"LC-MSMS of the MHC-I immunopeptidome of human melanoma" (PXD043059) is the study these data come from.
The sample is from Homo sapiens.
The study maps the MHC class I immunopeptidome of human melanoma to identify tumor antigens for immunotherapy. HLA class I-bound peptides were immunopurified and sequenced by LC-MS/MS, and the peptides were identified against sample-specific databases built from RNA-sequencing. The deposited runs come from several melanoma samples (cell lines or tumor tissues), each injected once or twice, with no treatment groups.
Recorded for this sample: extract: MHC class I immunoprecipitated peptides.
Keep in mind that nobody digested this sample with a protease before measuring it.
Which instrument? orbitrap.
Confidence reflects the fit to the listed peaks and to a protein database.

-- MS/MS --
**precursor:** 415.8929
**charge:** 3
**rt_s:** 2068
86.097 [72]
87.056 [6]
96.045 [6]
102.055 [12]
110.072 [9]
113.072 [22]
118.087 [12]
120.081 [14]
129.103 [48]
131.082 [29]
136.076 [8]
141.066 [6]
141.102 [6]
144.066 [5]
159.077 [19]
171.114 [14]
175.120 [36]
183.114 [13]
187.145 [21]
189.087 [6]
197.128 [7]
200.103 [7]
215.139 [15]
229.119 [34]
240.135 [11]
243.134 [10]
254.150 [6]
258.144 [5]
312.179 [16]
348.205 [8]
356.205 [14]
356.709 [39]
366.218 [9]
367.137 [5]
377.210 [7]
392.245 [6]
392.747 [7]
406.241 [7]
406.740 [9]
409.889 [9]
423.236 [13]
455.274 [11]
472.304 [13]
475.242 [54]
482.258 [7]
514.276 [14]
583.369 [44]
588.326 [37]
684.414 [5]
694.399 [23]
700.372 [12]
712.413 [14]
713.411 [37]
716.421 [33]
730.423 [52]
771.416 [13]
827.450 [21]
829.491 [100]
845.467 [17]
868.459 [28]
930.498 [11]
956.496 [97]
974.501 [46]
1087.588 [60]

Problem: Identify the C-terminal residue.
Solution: Arginine, i.e. R.

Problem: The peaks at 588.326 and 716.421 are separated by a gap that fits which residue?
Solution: The residue matching the gap of 128.095 is lysine (K), residue mass 128.095.

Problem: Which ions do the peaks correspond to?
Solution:
y1	175.120
y2	312.179
y3	475.242
y4	588.326
y5	716.421
y6	845.467
y6(2+)	423.236
y7	974.501
y8	1087.588
b2	159.077
y6-H2O	827.450
y7-H2O	956.496
b2-H2O	141.066
b3-H2O	254.150
b7-H2O(2+)	377.210
a2	131.082
precursor-H2O(3+)	409.889
int(TI-CO)	187.145
int(TI-H2O)	197.128
int(TI)	215.139
int(EK-H2O)	240.135
int(IE)	243.134
int(EK)	258.144
L/I immonium	86.097
E immonium	102.055
H immonium	110.072
Y immonium	136.076

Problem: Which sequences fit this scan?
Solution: GTIEEKIYHR
Chance of being right: 0.99
Likely co-fragmented peptide: NNFPASVHTTR [z=3] - y4 514.276, y6 700.372, y7 771.416, y8 868.459